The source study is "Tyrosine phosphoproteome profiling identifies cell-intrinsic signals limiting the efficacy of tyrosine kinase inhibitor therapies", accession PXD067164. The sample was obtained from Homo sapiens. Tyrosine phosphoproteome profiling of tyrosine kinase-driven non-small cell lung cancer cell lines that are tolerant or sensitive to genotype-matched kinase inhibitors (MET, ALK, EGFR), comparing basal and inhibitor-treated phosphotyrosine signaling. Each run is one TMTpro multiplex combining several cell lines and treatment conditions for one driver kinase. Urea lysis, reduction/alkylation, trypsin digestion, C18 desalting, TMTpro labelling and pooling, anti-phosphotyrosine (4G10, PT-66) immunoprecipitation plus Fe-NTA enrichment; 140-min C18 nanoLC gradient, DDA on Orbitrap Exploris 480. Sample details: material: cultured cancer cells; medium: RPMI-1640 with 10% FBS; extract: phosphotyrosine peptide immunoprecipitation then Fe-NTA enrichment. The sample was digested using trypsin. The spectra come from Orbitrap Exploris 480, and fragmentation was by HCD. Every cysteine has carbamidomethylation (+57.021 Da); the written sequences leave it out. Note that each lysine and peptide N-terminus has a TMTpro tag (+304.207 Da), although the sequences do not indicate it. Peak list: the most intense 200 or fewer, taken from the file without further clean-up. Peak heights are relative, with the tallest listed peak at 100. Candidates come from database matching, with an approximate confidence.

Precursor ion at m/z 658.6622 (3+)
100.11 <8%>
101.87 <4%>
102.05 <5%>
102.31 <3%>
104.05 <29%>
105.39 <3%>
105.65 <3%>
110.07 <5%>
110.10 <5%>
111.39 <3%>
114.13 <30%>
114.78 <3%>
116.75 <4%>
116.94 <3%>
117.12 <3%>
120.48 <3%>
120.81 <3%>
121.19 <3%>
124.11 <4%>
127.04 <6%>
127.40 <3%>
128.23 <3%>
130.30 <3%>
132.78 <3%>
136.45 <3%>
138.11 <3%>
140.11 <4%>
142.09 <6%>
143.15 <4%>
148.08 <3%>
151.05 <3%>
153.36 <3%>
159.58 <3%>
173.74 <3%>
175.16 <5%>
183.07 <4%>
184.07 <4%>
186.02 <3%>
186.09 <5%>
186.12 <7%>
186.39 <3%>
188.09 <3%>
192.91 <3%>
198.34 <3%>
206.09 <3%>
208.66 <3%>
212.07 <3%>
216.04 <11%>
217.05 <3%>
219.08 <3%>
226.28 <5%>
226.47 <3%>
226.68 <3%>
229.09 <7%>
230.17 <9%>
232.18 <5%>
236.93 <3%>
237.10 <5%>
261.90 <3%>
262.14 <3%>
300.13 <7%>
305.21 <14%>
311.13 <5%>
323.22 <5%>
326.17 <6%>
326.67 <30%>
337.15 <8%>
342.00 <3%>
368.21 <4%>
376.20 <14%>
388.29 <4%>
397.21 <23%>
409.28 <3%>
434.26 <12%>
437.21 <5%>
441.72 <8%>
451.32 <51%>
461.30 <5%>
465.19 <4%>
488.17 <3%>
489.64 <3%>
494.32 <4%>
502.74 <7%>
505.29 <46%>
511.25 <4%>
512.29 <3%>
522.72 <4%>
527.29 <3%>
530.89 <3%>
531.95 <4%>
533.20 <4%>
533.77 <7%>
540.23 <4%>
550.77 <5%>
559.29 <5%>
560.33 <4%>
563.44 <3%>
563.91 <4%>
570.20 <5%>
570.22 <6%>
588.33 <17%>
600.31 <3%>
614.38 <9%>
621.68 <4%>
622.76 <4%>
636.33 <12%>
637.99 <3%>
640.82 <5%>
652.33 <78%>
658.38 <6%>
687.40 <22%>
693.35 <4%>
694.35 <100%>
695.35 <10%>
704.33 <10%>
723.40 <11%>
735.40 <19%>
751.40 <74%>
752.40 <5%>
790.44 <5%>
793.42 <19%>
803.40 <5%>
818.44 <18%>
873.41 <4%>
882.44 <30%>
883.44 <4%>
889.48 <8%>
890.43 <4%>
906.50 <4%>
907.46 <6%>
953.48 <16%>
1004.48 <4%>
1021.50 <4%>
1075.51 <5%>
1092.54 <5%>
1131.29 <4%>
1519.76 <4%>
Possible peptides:
* EAM[+15.9949]VMANNVY[+79.9663]K (confident, 99%)
Mods: oxidation on M3 and phosphorylation on Y10
Molecular formula: C70[13C]14H139N16[15N]4O27PS2
Monoisotopic mass: 1972.9649 Da
Mass error: -0.0 ppm
Intensity explained: 56%
Backbone bonds with an ion: 10 of 10
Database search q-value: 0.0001
Source protein: Anaphase-promoting complex subunit 7 (ANAPC7, Q9UJX3)
Species: Homo sapiens
Measured neutral mass: 1972.965 Da
Ion assignments: 102.05 = imm E, 104.05 = imm M, 186.09 = internal-AN, 216.04 = imm Y(ph), 217.05 = imm Y(ph) iso1, 219.08 = internal-AM[+15.9949], 229.09 = internal-NN, 300.13 = internal-ANN, 305.21 = cleaved tag, 397.21 = y3++, 434.26 = b1+, 451.32 = y1+, 502.74 = y5-NH3++, 505.29 = b2+, 511.25 = y5++, 588.33 = b3-CH4SO+, 652.33 = b3+, 687.40 = b4-CH4SO+, 694.35 = y2+, 695.35 = y2+ iso1, 723.40 = a4+, 751.40 = b4+, 752.40 = b4+ iso1, 793.42 = y3+, 818.44 = b5-CH4SO+, 882.44 = b5+, 883.44 = b5+ iso1, 889.48 = b6-CH4SO+, 890.43 = y4-NH3+, 907.46 = y4+, 953.48 = b6+, 1004.48 = y5-NH3+, 1021.50 = y5+, 1075.51 = y6-NH3+, 1092.54 = y6+